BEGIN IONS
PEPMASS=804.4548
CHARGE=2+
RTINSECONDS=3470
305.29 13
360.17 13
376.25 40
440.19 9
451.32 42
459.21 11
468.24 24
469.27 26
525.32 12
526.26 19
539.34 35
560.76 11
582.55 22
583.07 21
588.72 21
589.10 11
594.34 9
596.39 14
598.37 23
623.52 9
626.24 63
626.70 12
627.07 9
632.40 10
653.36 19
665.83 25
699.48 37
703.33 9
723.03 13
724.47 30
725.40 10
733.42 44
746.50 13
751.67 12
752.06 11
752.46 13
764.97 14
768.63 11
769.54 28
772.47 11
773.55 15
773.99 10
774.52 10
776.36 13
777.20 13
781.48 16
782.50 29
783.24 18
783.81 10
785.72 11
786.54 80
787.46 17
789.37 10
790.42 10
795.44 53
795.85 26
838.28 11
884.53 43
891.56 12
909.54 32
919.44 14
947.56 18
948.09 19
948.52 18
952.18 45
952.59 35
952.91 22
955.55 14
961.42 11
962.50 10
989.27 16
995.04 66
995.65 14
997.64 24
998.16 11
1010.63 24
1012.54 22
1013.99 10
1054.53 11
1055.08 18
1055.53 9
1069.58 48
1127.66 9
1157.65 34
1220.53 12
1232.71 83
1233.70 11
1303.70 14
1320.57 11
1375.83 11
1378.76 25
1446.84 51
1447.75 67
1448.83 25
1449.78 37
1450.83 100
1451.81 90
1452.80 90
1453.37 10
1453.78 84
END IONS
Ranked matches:
1) (tmtpro)-AYGGAGQTFK(tmtpro) - 99%
Theoretical neutral mass: 1606.8964 Da | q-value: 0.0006 | Species: Streptomyces formicae | Peptide ends: one end was not made by the enzyme | Residues the ladder does not order: none
Peak assignments: y1 +K(tmtpro) (451.32); y2 +F (598.37); y3 +T (699.48); y5 +GQ (884.53); y6 +A (955.55); y7 +G (1012.54); y8 +G (1069.58); y9 +Y (1232.71); b1 +(tmtpro)-A (376.25); b2 +Y (539.34); b3 +G (596.39); b4 +G (653.36); b5 +A (724.47); b6 +G (781.48); b7 +Q (909.54); b8 +T (1010.63); b9 +F (1157.65); b7-H2O (891.56); parent-H2O++ (795.44); b5 isotope (725.40); y9 isotope (1233.70)

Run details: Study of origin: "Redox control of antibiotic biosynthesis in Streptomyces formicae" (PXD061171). Derived from Streptomyces formicae. Recorded for this sample: material: whole-cell biomass; medium: SFM agar; time: 5 days growth. The sample was digested using trypsin. MS instrument: Orbitrap Eclipse | fragmentation: CID. Expect fragment mass errors of up to 0.5 m/z.